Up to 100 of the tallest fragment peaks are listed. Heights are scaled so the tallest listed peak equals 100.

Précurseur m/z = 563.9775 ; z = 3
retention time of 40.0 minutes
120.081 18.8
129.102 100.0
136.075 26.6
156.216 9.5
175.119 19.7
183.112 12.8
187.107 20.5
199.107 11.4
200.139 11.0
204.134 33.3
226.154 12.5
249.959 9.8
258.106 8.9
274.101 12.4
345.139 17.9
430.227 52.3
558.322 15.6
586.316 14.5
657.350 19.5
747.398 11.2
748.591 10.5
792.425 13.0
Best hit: KAISDAALQYAKPEGK, probable
Modified residues: none; Precursor error: +0.6 ppm; Explained intensity: 80%; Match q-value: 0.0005; Order taken from the database: K1-A2, I3-A6, L8-Q9, Y10-A11, P13-E14, G15-K16
Assigned peaks: y1-H2O at 129.10; Imm-Y at 136.08; b2-NH3 at 183.11; y2-NH3 at 187.11; b2 at 200.14; y2 at 204.13; int(KP) at 226.15; int(DAA) at 258.11; int(SDA) at 274.10; int(SDAA) at 345.14; y4 at 430.23; y5 at 558.32; b6 at 586.32; b7 at 657.35; y7 at 792.43

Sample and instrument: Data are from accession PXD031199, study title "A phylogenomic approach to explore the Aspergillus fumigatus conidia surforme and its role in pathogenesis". Conditions of this sample: material: conidial surface peptides (trypsin shaving); medium: potato dextrose agar. Proteins were cut into peptides with trypsin. Instrument used: Q Exactive HF.